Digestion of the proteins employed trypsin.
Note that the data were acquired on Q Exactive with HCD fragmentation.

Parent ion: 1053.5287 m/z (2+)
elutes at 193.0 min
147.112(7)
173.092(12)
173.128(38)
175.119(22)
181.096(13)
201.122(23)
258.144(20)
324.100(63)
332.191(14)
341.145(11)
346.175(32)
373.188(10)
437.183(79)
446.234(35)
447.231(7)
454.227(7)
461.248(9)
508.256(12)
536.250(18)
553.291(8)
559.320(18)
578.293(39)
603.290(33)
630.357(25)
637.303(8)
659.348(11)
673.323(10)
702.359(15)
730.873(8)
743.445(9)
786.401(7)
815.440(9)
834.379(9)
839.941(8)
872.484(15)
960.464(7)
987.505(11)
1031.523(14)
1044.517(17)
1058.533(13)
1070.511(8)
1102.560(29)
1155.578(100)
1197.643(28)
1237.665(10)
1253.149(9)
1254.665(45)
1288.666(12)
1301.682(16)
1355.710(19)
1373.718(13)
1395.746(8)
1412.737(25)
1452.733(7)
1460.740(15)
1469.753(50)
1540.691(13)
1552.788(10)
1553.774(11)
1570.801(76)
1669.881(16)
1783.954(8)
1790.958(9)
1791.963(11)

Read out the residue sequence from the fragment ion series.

The precursor ion (m/z 1053.5287, charge 2+) has a neutral mass of 2105.043 Da.

y ladder, starting at 19.018 for water plus a proton, read from the C-terminus:
y1 147.112: +128.094 = K
y3 332.191: +185.079 = a gap that may be A + N, or G + Q (this step gives no order)
y4 446.234: +114.043 = N
y5 559.320: +113.086 = L/I
y6 630.357: +71.037 = A
y7 743.445: +113.088 = L/I
y8 872.484: +129.039 = E
y9 987.505: +115.021 = D
y11 1197.643: +210.138 = a gap that may be L/I + P (this step gives no order)
y12 1254.665: +57.022 = G
y13 1355.710: +101.045 = T
y14 1412.737: +57.027 = G
y15 1469.753: +57.016 = G
y16 1570.801: +101.048 = T
y17 1669.881: +99.080 = V
From: last y ion; to: whole peptide (MH+); difference: 436.17 = an unread stretch

b-ion series, N-terminus onward, starting at 1.007 (a proton):
b2 324.100: +323.093 = a gap that may be C(+57.02) + Y (this step gives no order)
b3 437.183: +113.083 = L/I
b4 536.250: +99.067 = V
b5 637.303: +101.053 = T

The steps fix [gap 323.093]LVTGGTG[gap 210.138]DELALN[gap 185.079]K, where a mass stands for residues that they leave open. L stands for leucine or isoleucine, which have the same mass.

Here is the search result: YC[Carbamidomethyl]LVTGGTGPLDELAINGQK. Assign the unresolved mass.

The gap of 323.093 is YC[Carbamidomethyl], calculated 323.094.
The gap of 210.138 is PL, calculated 210.137.
The gap of 185.079 is GQ, calculated 185.080.
Peptide mass: 2105.046 Da (calculated).

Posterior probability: 0.99
What each peak is:
- y1, 147.11
- internal VT-28, 173.13
- internal VT, 201.12
- y2-17, 258.14
- b2, 324.10
- y3, 332.19
- internal C[Carbamidomethyl]LV, 373.19
- b3, 437.18
- y4, 446.23
- a4, 508.26
- b4, 536.25
- y5, 559.32
- y6, 630.36
- b5, 637.30
- y7, 743.45
- b8-18, 834.38
- y8, 872.48
- y9, 987.51
- p-18^2+, 1044.52
- y11, 1197.64
- y12, 1254.67
- y13, 1355.71
- y14, 1412.74
- y15-17, 1452.73
- y15, 1469.75
- y16-18, 1552.79
- y16-17, 1553.77
- y16, 1570.80
- y17, 1669.88